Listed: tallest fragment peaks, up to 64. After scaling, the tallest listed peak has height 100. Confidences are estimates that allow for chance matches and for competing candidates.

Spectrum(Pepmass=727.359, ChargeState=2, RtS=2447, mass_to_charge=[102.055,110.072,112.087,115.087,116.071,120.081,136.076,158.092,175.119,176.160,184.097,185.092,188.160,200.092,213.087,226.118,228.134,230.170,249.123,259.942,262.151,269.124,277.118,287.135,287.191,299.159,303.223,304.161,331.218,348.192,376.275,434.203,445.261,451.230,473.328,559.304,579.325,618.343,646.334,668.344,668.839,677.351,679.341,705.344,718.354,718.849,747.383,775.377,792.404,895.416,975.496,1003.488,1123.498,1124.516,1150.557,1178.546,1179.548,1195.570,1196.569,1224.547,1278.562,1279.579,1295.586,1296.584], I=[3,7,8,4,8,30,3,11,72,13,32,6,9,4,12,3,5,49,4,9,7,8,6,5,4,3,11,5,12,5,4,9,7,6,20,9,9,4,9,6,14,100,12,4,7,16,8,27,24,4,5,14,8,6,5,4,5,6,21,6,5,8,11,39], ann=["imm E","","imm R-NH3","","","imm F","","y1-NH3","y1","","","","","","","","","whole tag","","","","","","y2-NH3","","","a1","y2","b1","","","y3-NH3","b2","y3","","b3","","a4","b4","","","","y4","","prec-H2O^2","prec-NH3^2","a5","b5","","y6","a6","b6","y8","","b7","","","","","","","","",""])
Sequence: (+229.16)-TNNSEK(+100.02)FER, probable
Chemical formula: C58[13C]4H97N16[15N]O23; Backbone bonds with an ion: 8 of 8; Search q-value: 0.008; Measured neutral mass: 1452.703 Da; Residues the ladder does not order: none

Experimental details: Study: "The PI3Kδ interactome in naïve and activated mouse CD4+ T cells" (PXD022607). The material is from Mus musculus. Conditions of this sample: material: CD4+ T cell blasts; extract: streptavidin affinity purification; mixed: p110δ-AviTag vs control pull-down, unstimulated vs TCR-stimulated. For digestion, trypsin was used. The instrument was Q Exactive Plus, and the fragmentation method was HCD.